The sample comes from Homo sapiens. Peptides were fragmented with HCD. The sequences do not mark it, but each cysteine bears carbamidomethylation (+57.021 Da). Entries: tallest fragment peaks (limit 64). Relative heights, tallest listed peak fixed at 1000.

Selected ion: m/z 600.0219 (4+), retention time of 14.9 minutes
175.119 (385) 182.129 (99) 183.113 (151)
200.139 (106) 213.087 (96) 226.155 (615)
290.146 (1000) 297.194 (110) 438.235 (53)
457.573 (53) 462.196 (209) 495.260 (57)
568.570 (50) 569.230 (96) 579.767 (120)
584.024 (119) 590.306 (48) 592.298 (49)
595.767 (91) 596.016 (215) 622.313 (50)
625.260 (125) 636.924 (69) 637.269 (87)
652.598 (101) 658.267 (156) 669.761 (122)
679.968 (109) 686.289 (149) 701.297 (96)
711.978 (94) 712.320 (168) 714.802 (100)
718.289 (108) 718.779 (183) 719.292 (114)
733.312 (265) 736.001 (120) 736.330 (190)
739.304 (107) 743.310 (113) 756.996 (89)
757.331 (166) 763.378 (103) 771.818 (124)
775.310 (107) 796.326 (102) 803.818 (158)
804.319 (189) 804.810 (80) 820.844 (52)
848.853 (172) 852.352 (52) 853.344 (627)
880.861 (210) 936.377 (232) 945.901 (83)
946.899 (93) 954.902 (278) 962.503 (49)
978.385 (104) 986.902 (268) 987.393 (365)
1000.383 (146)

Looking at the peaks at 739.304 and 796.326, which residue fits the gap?
Taking the difference yields 57.022, in agreement with glycine (G), residue mass 57.021.

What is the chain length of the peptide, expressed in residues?
Length: 25 residues.

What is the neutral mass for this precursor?
A neutral mass of 2396.058 Da follows from (m/z − 1.00728) × 4.

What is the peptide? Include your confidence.
KAPKPDGPGGGPGGSHM(ox)GGNYGDDR (99%)

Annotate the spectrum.
| m/z | ion |
|---|---|
| 175.119 | y1 |
| 182.129 | b2-H2O |
| 183.113 | b2-NH3 |
| 200.139 | b2 |
| 213.087 | int PD |
| 226.155 | int PK |
| 290.146 | y2 |
| 297.194 | b3 |
| 438.235 | int PKPD |
| 462.196 | y4 |
| 495.260 | int PKPDG |
| 568.570 | y18+++ |
| 569.230 | y10++ |
| 584.024 | p-CH4SO++++ |
| 595.767 | p-NH3++++ |
| 596.016 | p-NH3++++ M+1 |
| 622.313 | b15-NH3++ |
| 625.260 | y5 |
| 658.267 | y21+++ |
| 669.761 | y13++ |
| 686.289 | y14-CH4SO++ |
| 718.289 | y14++ |
| 733.312 | y23+++ |
| 739.304 | y6 |
| 743.310 | y16-CH4SO++ |
| 756.996 | y24+++ |
| 757.331 | y24+++ M+1 |
| 771.818 | y17-CH4SO++ |
| 775.310 | y16++ |
| 796.326 | y7 |
| 803.818 | y17++ |
| 804.319 | y17++ M+1 |
| 852.352 | y18++ |
| 853.344 | y8 |
| 880.861 | y19++ |
| 936.377 | y9-CH4SO |
| 954.902 | y21-CH4SO++ |
| 962.503 | b11 |
| 978.385 | y21-NH3++ |
| 986.902 | y21++ |
| 1000.383 | y9 |